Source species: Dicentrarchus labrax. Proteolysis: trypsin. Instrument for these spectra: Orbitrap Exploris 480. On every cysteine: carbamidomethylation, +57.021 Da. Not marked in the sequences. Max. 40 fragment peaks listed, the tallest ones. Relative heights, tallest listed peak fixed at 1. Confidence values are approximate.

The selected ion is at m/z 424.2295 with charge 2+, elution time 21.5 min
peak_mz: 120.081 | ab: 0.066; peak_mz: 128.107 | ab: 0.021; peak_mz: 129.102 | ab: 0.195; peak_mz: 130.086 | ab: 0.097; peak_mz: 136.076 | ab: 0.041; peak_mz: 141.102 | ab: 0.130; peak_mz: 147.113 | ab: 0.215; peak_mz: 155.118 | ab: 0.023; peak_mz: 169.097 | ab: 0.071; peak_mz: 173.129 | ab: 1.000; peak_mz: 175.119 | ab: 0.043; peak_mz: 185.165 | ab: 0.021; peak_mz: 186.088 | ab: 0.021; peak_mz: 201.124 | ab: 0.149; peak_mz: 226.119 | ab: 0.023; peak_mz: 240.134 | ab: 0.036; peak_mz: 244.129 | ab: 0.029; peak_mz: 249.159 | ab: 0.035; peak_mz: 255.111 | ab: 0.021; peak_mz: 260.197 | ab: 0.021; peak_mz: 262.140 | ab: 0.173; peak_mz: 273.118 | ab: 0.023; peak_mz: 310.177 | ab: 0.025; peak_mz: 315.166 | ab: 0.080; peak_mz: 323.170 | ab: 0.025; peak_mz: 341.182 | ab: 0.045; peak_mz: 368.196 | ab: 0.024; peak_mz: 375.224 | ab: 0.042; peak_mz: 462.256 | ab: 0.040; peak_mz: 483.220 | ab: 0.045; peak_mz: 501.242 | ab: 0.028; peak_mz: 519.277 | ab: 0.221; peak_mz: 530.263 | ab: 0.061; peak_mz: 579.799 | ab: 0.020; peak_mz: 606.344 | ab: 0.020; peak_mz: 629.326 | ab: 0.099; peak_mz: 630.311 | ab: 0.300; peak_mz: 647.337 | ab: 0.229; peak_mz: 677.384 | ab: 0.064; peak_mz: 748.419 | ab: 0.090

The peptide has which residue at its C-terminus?
K, that is, lysine.

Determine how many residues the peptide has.
Number of residues: 8.

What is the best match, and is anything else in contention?
SLQGSIDK [very strong, 99%]

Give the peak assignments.
129.10 -> y1-H2O; 130.09 -> y1-NH3; 147.11 -> y1; 173.13 -> a2; 186.09 -> internal-QG; 201.12 -> b2; 244.13 -> y2-H2O; 255.11 -> internal-QGS-H2O; 262.14 -> y2; 273.12 -> internal-QGS; 315.17 -> y6-H2O++; 368.20 -> b4-H2O; 375.22 -> y3; 462.26 -> y4; 519.28 -> y5; 629.33 -> y6-H2O; 630.31 -> y6-NH3; 647.34 -> y6

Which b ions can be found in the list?
b2.